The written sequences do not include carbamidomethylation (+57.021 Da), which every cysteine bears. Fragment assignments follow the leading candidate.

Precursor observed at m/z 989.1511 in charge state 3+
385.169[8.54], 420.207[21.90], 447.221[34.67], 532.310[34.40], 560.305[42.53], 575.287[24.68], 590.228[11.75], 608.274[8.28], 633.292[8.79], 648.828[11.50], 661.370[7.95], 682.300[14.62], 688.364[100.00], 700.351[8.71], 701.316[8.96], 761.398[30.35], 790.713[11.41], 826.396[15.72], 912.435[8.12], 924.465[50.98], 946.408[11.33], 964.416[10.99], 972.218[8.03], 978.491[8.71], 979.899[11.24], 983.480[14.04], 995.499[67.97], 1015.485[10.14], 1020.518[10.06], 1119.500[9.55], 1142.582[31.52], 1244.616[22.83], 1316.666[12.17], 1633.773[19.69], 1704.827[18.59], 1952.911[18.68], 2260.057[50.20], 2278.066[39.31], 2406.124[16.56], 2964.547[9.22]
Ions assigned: y4 420.207, y7 761.398, y8 924.465, y9 995.499, y21 2278.066, y22 2406.124, b4 447.221, b5 560.305, b6 688.364, y12-H2O++ 648.828, y21-H2O 2260.057, b15-H2O 1633.773, b18-H2O 1952.911, a5 532.310, int(PTGE) 385.169
Assignment: FALDIQPTGEVSEYTATFAYDLLSEGK
Probability: 90%
Modifications: none; Explained intensity: 63%; Bond coverage: 7 of 26; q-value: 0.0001; Neutral mass: 2964.431 Da

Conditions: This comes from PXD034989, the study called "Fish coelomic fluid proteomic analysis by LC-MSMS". Proteins were digested with trypsin. Instrument | timsTOF Pro.